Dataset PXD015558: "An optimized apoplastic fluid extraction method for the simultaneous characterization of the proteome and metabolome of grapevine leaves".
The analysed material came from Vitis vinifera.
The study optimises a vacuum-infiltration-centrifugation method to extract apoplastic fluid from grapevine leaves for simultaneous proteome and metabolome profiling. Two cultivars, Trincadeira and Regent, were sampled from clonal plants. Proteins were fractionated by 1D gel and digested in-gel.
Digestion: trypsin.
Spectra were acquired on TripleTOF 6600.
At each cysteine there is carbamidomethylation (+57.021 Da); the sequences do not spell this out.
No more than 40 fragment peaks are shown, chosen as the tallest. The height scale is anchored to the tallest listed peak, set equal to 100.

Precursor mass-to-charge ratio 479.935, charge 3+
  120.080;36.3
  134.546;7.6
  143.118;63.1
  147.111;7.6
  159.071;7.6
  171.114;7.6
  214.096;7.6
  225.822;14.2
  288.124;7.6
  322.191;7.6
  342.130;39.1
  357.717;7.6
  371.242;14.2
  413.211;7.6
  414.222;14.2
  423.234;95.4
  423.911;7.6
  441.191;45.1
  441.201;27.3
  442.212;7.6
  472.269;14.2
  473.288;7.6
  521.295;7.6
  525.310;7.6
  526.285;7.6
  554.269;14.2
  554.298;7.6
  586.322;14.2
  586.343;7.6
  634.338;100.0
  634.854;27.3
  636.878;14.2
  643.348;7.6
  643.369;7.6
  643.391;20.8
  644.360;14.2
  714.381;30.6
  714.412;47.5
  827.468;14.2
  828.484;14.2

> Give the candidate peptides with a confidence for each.
GLPEDVIAGWRPK [0.99]

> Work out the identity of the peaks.
143.118 [a2], 147.111 [y1], 171.114 [b2], 322.191 [y5^2], 342.130 [PED internal], 357.717 [y6^2], 423.234 [y11^3], 441.201 [PEDV internal], 442.212 [PEDV internal iso1], 521.295 [y9^2], 586.343 [y4], 634.338 [y11^2], 643.369 [y5], 714.412 [y6], 827.468 [y7], 828.484 [y7 iso1]